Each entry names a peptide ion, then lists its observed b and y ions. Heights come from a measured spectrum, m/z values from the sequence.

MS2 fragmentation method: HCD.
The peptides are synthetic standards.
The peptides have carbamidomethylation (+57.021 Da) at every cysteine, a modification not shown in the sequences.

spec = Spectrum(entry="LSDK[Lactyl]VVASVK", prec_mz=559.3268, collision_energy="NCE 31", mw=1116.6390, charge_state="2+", peak_list=[(147.113,68,"y1"),(201.123,100,"b2"),(246.181,8,"y2"),(316.150,39,"b3"),(333.213,17,"y3"),(401.755,7,"y7++"),(404.250,42,"y4"),(436.740,8,"b8++"),(459.269,6,"y8++"),(502.785,13,"y9++"),(503.319,27,"y5"),(516.266,2,"b4"),(602.387,49,"y6"),(615.335,12,"b5"),(802.503,10,"y7"),(872.472,17,"b8"),(917.530,25,"y8"),(1004.562,35,"y9")])

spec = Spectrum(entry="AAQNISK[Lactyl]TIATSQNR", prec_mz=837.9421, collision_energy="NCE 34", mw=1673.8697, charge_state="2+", peak_list=[(143.081,5,"b2"),(175.119,22,"y1"),(271.140,13,"b3"),(289.162,3,"y2"),(385.183,18,"b4"),(417.220,4,"y3"),(498.267,13,"b5"),(504.252,15,"y4"),(585.299,9,"b6"),(605.300,19,"y5"),(676.337,41,"y6"),(789.421,23,"y7"),(890.469,43,"y8"),(1090.585,23,"y9"),(1177.617,100,"y10"),(1290.701,17,"y11"),(1404.744,13,"y12")])

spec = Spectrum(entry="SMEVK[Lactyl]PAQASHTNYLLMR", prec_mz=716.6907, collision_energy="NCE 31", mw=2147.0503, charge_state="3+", peak_list=[(175.119,21,"y1"),(219.080,41,"b2"),(306.159,6,"y2"),(348.122,59,"b3"),(419.243,9,"y3"),(447.191,8,"b4"),(472.231,2,"b8++"),(524.274,4,"y8++"),(532.328,6,"y4"),(567.790,6,"y9++"),(603.308,14,"y10++"),(647.307,6,"b5"),(667.338,7,"y11++"),(670.319,4,"b12++"),(695.391,5,"y5"),(702.856,7,"y12++"),(751.383,100,"y13++"),(809.434,6,"y6"),(851.441,38,"y14++"),(900.975,10,"y15++"),(910.482,13,"y7"),(943.455,1,"b8"),(965.496,3,"y16++"),(1014.492,1,"b9"),(1047.540,8,"y8"),(1134.572,15,"y9"),(1205.609,19,"y10"),(1333.668,5,"y11"),(1404.705,4,"y12"),(1501.758,9,"y13")])

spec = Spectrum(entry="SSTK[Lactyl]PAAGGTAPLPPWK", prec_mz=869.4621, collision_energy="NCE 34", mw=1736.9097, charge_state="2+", peak_list=[(147.113,7,"y1"),(175.071,6,"b2"),(333.192,4,"y2"),(430.245,12,"y3"),(512.285,20,"y10++"),(527.298,100,"y4"),(583.322,14,"y12++"),(631.848,7,"y13++"),(731.906,4,"y14++"),(737.434,24,"y6"),(808.472,8,"y7"),(966.541,5,"y9"),(1023.562,24,"y10"),(1094.599,19,"y11"),(1165.636,11,"y12"),(1262.689,95,"y13")])